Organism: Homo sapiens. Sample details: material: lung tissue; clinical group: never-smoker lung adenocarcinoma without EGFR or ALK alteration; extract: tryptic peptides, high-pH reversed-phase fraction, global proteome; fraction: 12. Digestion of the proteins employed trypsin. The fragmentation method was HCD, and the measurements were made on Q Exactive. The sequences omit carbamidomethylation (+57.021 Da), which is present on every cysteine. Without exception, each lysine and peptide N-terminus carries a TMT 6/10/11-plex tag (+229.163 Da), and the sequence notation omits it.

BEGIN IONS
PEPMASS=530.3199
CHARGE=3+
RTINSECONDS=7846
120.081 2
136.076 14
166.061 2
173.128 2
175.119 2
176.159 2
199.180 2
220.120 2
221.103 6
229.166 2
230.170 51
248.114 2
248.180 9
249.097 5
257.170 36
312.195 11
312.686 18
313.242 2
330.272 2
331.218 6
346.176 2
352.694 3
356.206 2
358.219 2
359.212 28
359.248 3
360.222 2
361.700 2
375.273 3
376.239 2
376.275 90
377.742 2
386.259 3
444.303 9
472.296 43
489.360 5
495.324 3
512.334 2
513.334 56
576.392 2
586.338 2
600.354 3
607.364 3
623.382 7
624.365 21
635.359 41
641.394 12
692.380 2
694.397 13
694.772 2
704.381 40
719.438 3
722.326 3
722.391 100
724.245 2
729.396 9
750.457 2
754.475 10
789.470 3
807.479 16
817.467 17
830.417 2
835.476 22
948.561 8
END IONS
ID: ELYSILQHK [99%]
Formula: C68[13C]8H123N15[15N]2O19
Precursor mass error: -0.7 ppm
Cleavages seen: 8 of 8
Protein match: Glycerol-3-phosphate dehydrogenase [NAD(+)], cytoplasmic (GPD1, P21695)
Position in protein: 305-313
Species: Homo sapiens
Observed mass: 1587.938 Da
Residues the ladder does not order: none
Fragment ions: 136.076 -> Y immonium | 230.170 -> tag ion | 257.170 -> y2²⁺ | 312.686 -> y3-NH3²⁺ | 331.218 -> a1 | 359.212 -> b1 | 359.248 -> y1-NH3 | 376.275 -> y1 | 377.742 -> y4²⁺ | 444.303 -> a2 | 472.296 -> b2 | 495.324 -> y2-H2O | 513.334 -> y2 | 607.364 -> a3 | 623.382 -> y3-H2O | 624.365 -> y3-NH3 | 635.359 -> b3 | 641.394 -> y3 | 694.397 -> a4 | 704.381 -> b4-H2O | 722.391 -> b4 | 754.475 -> y4 | 807.479 -> a5 | 817.467 -> b5-H2O | 835.476 -> b5 | 948.561 -> b6